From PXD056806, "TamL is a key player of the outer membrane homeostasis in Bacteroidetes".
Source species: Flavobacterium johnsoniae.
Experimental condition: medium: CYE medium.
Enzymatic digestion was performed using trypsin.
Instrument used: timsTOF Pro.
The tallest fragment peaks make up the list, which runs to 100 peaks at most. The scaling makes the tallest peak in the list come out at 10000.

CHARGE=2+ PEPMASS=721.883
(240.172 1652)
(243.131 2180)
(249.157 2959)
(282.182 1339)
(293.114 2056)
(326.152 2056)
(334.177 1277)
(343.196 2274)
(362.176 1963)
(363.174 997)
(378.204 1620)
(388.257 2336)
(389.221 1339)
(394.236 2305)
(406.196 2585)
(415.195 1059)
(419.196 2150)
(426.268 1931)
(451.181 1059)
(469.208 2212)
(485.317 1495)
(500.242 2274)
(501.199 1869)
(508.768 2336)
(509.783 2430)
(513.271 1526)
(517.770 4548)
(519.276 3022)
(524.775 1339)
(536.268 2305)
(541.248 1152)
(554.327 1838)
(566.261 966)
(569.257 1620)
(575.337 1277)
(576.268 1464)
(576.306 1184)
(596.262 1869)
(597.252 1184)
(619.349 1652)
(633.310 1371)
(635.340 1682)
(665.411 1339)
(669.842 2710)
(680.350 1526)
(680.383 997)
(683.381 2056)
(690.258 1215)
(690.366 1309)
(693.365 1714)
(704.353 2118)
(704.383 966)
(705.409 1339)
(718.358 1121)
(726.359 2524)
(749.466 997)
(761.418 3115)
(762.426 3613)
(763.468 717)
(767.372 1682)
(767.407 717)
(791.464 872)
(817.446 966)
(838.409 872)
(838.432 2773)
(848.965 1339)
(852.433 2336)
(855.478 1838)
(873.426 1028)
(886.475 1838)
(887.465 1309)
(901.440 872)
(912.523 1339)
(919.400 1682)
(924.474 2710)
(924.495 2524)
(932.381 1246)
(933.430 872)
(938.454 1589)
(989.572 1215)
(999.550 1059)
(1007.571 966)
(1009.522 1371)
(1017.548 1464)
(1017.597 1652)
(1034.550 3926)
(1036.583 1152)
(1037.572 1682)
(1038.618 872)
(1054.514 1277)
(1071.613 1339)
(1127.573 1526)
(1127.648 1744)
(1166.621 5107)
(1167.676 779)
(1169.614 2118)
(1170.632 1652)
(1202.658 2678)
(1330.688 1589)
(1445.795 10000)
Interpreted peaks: 1166.621: y(10), 761.418: y(7), 519.276: b(4), 249.157: a(2), 838.432: b(7), 924.474: y(8), 406.196: b(3), 1037.572: y(9), 378.204: a(3)
Peptide: IYELYGVDFVPK (0.90)
Modifications: none
Elemental formula: C71H103N13O19
Explained intensity: 14%
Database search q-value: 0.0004
From protein: Transcriptional regulator, MarR family with acetyltransferase activity (SAMN05444388_10775, A0A1M5QMD6)
Protein positions: 30-41
Protein's organism: Flavobacterium johnsoniae
Observed mass: 1441.751 Da
Stretches of unproven order: I1-Y2, G6-V7, D8-K12